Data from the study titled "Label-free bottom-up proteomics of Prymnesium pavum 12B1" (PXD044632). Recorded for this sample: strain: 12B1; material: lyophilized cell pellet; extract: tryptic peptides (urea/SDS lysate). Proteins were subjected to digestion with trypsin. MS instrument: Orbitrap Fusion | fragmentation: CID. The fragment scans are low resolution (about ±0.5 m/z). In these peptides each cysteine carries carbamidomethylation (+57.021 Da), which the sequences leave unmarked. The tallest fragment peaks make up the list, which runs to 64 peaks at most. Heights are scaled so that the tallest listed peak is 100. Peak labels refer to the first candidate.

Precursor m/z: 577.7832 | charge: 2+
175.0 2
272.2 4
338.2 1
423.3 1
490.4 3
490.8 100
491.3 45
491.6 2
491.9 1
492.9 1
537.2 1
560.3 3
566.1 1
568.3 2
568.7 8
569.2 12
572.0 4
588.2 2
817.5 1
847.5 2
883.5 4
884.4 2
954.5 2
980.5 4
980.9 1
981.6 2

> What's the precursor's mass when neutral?
It comes to 1153.552 Da, via (m/z − 1.00728) × 2.

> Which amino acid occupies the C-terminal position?
Arginine, i.e. R.

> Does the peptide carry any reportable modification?
The answer is no.

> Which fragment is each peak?
272.2 (b(3)), 338.2 (y(2)), 490.8 (y(8)++), 568.3 (y(4)), 568.7 (precursor-H2O++), 883.5 (y(7)), 884.4 (y(7) iso1)

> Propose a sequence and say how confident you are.
SSPPAFMVYR
Confidence: 99%

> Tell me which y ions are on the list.
y2, y4, y7 and y8.